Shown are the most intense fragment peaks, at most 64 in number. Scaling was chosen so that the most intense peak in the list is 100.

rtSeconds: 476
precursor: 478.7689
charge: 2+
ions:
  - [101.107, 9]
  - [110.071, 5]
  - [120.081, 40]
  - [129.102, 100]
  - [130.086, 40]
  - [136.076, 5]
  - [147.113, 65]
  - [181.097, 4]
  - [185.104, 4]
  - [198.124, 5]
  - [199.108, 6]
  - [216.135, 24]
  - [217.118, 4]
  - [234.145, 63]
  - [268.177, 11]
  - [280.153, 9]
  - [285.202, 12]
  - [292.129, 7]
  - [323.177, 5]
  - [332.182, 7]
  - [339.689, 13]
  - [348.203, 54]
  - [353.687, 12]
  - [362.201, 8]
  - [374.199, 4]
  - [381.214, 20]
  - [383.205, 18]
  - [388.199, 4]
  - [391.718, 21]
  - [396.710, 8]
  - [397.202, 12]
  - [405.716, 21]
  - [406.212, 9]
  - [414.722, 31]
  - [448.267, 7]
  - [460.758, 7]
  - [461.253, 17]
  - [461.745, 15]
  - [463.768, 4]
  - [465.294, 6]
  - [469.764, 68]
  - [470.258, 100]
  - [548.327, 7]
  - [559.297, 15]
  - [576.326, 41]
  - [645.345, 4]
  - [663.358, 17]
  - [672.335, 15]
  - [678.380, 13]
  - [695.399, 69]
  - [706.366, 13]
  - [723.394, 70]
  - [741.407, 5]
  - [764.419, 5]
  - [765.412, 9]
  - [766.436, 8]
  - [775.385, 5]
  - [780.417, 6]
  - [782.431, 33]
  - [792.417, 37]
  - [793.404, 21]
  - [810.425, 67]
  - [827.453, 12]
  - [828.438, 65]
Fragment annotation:
a1: 101.107
immonium F: 120.081
y1-H2O: 129.102
y1-NH3: 130.086
immonium Y: 136.076
y1: 147.113
y2-H2O: 216.135
y2-NH3: 217.118
y2: 234.145
b2-NH3: 268.177
b4-NH3²⁺: 280.153
b2: 285.202
int(YQ): 292.129
b5-NH3²⁺: 353.687
b5²⁺: 362.201
y3: 381.214
b6-H2O²⁺: 396.710
b6-NH3²⁺: 397.202
b6²⁺: 405.716
y6-NH3²⁺: 406.212
y6²⁺: 414.722
b3: 448.267
precursor-H2O²⁺: 469.764
precursor-NH3²⁺: 470.258
a4: 548.327
b4-NH3: 559.297
b4: 576.326
y5: 672.335
a5: 695.399
b5-NH3: 706.366
b5: 723.394
a6: 782.431
b6-H2O: 792.417
b6-NH3: 793.404
b6: 810.425
y6: 828.438
Best match: KRYQFSK
Estimated probability: 99%
Modifications: none; Molecular formula: C44H69N13O11; Precursor error: -0.7 ppm; Explained intensity: 80%; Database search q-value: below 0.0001; Taxon: Akkermansia muciniphila; Measured neutral mass: 955.523 Da; Residues whose order the peaks leave open: none

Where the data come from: Sampled organism(s): Akkermansia muciniphila ATCC BAA-835. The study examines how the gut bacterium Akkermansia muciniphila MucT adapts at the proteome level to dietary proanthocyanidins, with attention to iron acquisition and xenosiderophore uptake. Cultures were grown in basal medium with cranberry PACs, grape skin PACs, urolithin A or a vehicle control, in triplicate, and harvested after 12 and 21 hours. The sample: strain: MucT (ATCC BAA-835); material: cells; medium: basal medium; treatment: vehicle control; time: 12 h. The enzyme used for digestion was trypsin. Data were collected with HCD fragmentation on Orbitrap Exploris 480.